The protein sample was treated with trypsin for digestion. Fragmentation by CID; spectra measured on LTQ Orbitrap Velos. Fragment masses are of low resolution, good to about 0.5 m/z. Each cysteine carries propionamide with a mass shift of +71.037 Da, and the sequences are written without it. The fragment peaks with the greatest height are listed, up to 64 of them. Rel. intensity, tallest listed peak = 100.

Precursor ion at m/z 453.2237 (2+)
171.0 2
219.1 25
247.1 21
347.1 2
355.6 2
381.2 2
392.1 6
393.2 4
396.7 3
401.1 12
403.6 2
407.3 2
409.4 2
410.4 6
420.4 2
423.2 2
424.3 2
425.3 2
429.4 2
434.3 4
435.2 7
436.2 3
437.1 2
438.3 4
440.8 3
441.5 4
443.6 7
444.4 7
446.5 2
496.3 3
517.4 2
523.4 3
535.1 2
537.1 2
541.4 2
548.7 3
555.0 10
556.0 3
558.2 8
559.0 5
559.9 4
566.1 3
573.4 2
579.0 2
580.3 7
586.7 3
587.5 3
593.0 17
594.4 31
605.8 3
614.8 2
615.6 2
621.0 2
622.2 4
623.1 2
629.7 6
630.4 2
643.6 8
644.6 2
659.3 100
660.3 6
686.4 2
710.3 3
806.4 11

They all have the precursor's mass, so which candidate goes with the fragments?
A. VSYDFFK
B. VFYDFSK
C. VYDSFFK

Choice B, VFYDFSK.

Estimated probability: 90%
Labelled peaks:
* 219.1 = a2
* 247.1 = b2
* 381.2 = y3
* 410.4 = b3
* 496.3 = y4
* 659.3 = y5
* 660.3 = y5 13C
* 806.4 = y6